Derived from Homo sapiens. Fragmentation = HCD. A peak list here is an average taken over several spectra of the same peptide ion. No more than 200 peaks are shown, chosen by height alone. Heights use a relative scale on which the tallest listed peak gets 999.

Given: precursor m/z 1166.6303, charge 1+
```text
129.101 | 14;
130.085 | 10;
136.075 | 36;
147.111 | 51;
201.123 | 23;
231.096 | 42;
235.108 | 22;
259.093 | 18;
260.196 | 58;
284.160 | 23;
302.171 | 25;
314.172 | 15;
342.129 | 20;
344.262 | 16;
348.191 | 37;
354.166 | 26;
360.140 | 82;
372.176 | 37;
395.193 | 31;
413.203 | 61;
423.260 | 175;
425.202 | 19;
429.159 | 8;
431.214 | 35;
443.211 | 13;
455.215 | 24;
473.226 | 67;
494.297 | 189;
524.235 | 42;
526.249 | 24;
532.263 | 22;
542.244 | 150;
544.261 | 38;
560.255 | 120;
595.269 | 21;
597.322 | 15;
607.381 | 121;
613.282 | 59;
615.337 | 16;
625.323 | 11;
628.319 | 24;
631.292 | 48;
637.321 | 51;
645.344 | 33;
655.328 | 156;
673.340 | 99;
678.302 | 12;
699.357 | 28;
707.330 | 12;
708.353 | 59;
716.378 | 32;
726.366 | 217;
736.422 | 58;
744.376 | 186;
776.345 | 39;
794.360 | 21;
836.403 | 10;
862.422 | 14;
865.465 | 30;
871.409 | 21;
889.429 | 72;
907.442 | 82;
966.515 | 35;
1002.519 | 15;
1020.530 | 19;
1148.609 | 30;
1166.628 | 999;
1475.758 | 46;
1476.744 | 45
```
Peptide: SLTEELAYLK [0.99]
Theoretical neutral mass: 1165.6231 Da | Bonds covered: 8 of 9 | Protein's organism: Homo sapiens | Order not shown by the fragments: S1-L2
Peak annotations: 1166.628 parent | 726.366 b7-18 | 494.297 y4 | 744.376 b7 | 423.260 y3 | 655.328 b6-18 | 542.244 b5-18 | 607.381 y5 | 560.255 b5 | 673.340 b6 | 907.442 b8 | 360.140 int(TEE) | 889.429 b8-18 | 473.226 int(LTEE) | 260.196 y2 | 736.422 y6 | 147.111 y1 | 231.096 int(TE) | 348.191 int(LAY) | 372.176 int(EEL) | 136.075 immonium Y | 431.214 b4 | 966.515 y8 | 645.344 a6 | 716.378 a7 | 865.465 y7 | 1148.609 parent-18 | 354.166 int(EEL-18) | 302.171 b3 | 201.123 b2 | 235.108 int(AY) | 532.263 a5 | 342.129 int(TEE-18) | 1020.530 b9 | 259.093 int(EE) | 1002.519 b9-18 | 314.172 int(ELA) | 129.101 y1-18 | 443.211 int(EELA)